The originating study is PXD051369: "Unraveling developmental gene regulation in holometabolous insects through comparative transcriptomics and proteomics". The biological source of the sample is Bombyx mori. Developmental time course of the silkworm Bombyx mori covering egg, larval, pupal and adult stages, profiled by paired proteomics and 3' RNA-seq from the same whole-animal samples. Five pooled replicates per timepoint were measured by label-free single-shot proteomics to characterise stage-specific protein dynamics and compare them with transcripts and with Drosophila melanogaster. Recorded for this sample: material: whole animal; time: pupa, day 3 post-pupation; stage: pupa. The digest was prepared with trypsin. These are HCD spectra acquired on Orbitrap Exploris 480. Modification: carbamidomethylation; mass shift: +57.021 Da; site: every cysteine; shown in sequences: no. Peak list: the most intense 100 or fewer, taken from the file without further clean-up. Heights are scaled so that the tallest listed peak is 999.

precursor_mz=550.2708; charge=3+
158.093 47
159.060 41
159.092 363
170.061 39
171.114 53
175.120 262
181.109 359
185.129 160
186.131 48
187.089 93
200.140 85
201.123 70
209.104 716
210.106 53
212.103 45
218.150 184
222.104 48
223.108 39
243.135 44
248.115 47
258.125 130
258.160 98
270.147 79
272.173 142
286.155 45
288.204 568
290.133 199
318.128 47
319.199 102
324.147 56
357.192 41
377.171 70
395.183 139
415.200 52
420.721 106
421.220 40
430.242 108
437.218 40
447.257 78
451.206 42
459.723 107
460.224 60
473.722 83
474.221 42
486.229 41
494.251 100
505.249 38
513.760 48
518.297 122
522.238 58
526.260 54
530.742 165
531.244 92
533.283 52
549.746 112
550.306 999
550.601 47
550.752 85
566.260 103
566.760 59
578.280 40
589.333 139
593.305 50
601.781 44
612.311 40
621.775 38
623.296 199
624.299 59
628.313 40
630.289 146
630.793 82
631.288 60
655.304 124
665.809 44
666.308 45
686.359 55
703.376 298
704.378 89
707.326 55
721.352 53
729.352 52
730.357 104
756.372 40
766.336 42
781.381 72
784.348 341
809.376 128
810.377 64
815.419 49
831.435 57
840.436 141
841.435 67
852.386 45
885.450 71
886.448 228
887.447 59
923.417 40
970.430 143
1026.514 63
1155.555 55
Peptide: HAWVEWHNAAGATAK (near certain)
Formula: C75H105N23O20 | Calculated monoisotopic mass: 1647.7906 Da | Error: -0.0 ppm | Bond coverage: 13 of 14 | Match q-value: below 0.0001 | Protein match: Angiotensin-converting enzyme (BmAcer, Q9NDS8) | Location: 175-189 | Protein's organism: Bombyx mori | Neutral mass: 1647.791 Da | Order taken from the database: A14-K15
What each peak is:
- y2, 218.150
- y3, 319.199
- y5, 447.257
- y6, 518.297
- y7, 589.333
- y8, 703.376
- y9, 840.436
- y9++, 420.721
- y10, 1026.514
- y10++, 513.760
- y11, 1155.555
- y11++, 578.280
- y14++, 756.372
- b2, 209.104
- b3, 395.183
- b4, 494.251
- b5, 623.296
- b6, 809.376
- b7++, 473.722
- b8++, 530.742
- b9++, 566.260
- b10++, 601.781
- b11++, 630.289
- b12++, 665.809
- y2-H2O, 200.140
- y2-NH3, 201.123
- y10-NH3++, 505.249
- b3-H2O, 377.171
- b11-NH3++, 621.775
- b13-H2O++, 707.326
- a2, 181.109
- a6, 781.381
- internal-AW, 258.125
- internal-WV-CO, 258.160
- internal-WV, 286.155
- internal-WH, 324.147
- internal-AWV, 357.192
- internal-WVE, 415.200
- Imm-W, 159.092
- b2 isotope, 210.106
- y9++ isotope, 421.220
- b7++ isotope, 474.221
- b8++ isotope, 531.244
- b9++ isotope, 566.760
- b5 isotope, 624.299
- b11++ isotope, 630.793
- b12++ isotope, 666.308
- y8 isotope, 704.378
- b6 isotope, 810.377
- y9 isotope, 841.435